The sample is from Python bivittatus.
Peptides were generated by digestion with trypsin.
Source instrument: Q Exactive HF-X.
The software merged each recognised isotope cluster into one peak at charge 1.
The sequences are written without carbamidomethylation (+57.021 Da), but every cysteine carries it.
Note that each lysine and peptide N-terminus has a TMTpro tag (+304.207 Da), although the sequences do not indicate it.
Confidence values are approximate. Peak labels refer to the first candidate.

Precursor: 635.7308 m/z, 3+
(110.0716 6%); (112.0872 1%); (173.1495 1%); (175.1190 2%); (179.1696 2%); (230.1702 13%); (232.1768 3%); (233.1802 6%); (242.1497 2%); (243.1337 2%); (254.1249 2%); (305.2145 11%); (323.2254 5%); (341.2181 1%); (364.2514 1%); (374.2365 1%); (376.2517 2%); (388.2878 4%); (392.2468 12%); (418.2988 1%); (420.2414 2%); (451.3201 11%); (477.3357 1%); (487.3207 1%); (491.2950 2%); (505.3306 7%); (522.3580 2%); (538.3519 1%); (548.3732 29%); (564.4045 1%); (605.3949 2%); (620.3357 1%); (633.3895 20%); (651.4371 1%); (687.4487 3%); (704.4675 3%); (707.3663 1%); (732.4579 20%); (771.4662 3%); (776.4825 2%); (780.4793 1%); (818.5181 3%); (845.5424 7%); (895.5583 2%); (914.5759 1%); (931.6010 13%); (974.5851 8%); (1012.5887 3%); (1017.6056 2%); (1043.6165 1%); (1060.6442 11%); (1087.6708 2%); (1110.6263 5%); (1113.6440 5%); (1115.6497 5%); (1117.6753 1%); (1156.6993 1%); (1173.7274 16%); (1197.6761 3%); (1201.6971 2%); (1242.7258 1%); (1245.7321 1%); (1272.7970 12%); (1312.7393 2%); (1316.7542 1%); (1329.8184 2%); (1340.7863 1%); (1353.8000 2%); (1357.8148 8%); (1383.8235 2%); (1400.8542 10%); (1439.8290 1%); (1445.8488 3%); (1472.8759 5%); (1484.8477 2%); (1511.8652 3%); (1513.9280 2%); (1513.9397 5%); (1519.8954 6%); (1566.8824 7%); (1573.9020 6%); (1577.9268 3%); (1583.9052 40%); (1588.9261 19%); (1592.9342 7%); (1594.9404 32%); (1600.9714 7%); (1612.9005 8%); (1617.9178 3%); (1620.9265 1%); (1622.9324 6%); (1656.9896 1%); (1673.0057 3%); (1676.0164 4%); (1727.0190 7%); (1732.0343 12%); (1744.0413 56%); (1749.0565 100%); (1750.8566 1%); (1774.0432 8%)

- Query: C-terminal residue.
  Lysine (K)

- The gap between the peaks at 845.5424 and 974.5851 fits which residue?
  The gap equals 129.0427 and corresponds to glutamate (E), which has a residue mass of 129.0426.

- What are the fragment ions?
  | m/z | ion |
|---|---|
| 548.3732 | y2 |
| 732.4579 | b4 |
| 633.3895 | b3 |
| 1173.7274 | y7 |
| 931.6010 | y5 |
| 392.2468 | b1 |
| 1272.7970 | y8 |
| 305.2145 | tag ion |
| 451.3201 | y1 |
| 1060.6442 | y6 |
| 1400.8542 | y9 |
| 1357.8148 | b9 |
| 974.5851 | b6 |
| 505.3306 | b2 |
| 845.5424 | b5 |
| 1513.9397 | y10 |
| 818.5181 | y4 |
| 704.4675 | y3 |
| 687.4487 | y3-NH3 |
| 1329.8184 | a9 |
| 605.3949 | a3 |
| 1087.6708 | b7 |
| 1383.8235 | y9-NH3 |
| 1043.6165 | y6-NH3 |
| 341.2181 | internal LQV |
| 477.3357 | a2 |
| 112.0872 | Imm-R-NH3 |
| 364.2514 | a1 |
| 1340.7863 | b9-NH3 |
| 487.3207 | b2-H2O |
| 1156.6993 | y7-NH3 |
| 914.5759 | y5-NH3 |

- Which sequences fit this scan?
  SLQVIELNRPK, probability 0.99

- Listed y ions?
  y1, y2, y3, y4, y5, y6, y7, y8, y9 and y10.

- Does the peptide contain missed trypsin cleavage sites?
  The peptide contains none.